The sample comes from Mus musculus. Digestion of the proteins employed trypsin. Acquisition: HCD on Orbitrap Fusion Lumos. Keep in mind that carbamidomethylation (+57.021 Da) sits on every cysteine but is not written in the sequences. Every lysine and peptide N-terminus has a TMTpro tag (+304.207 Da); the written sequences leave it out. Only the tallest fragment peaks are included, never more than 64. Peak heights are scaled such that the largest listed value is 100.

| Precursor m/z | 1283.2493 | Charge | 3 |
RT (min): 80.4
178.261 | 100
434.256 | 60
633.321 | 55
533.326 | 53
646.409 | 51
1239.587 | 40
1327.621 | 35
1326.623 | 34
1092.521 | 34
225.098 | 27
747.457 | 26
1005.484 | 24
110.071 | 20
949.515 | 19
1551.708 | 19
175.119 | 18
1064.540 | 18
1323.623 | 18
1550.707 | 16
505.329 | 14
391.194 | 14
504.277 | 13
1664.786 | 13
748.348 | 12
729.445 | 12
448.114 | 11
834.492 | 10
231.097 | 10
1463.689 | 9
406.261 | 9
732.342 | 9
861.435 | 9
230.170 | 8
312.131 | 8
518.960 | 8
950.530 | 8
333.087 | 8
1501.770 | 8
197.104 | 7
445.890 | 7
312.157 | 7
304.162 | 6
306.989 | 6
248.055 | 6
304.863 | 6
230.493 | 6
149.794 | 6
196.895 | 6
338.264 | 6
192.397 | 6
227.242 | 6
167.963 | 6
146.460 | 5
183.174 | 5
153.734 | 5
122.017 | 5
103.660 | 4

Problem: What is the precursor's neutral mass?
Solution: (m/z − 1.00728) × 3 = 3846.726 Da.

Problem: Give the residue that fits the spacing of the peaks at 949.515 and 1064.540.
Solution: The spacing comes out at 115.025. That corresponds to aspartate (D), residue mass 115.027.

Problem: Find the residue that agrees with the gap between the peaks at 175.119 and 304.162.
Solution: They sit 129.043 apart, and that matches glutamate (E) (residue mass 129.043).

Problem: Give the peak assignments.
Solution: {"175.12": "y1 +R", "304.16": "y2 +E", "391.19": "y3 +S", "504.28": "y4 +L", "633.32": "y5 +E", "748.35": "y6 +D", "861.44": "y7 +L", "1005.48": "y9 +GS", "1092.52": "y10 +S", "1239.59": "y11 +F", "1326.62": "y12 +S", "1463.69": "y13 +H", "732.34": "y13++", "1550.71": "y14 +S", "434.26": "b1 +E", "533.33": "b2 +V", "646.41": "b3 +I", "747.46": "b4 +T", "834.49": "b5 +S", "949.52": "b6 +D", "1064.54": "b7 +D", "1323.62": "b10 +GSD", "729.45": "b4-H2O", "406.26": "a1", "505.33": "a2", "197.10": "int. SH-CO", "225.10": "int. SH", "231.10": "int. TE", "312.13": "int. SHS", "333.09": "int. DCG", "448.11": "int. DCGD", "110.07": "imm(H)", "1327.62": "y12 isotope", "1551.71": "y14 isotope"}

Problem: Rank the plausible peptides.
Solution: EVITSDDGSDCGDATELDISHSFSGSLDELSER
Certainty: 0.99
Next best: none